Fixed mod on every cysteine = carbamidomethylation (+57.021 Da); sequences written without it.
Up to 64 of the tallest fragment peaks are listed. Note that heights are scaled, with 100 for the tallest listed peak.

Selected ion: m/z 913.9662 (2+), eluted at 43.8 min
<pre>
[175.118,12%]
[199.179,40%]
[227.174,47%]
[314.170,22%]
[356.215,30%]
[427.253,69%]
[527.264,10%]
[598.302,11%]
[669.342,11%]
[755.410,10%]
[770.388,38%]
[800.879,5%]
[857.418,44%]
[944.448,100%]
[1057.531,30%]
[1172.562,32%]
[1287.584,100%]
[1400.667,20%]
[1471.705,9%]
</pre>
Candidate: ILEAIDDISSTAASHQR (very high, 99%)
PTMs: none | Chemical formula: C76H127N23O29 | Precursor error: +0.5 ppm | Bond coverage: 13 of 16 | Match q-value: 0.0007
Peak assignments: [(175.118, "y1+"), (199.179, "a2+"), (227.174, "b2+"), (314.170, "LEA internal"), (356.215, "b3+"), (427.253, "b4+"), (527.264, "y4+"), (598.302, "y5+"), (669.342, "y6+"), (770.388, "b7+"), (800.879, "y15++"), (857.418, "y8+"), (944.448, "y9+"), (1057.531, "b10+"), (1172.562, "y11+"), (1287.584, "y12+"), (1400.667, "y13+"), (1471.705, "y14+")]

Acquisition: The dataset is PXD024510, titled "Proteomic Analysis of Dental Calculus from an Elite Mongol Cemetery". Experimental condition: organism: Homo sapiens; material: dental calculus (archaeological); extract: SP3 protein extraction, trypsin digest. The proteins had been digested by trypsin. The instrument was Q Exactive.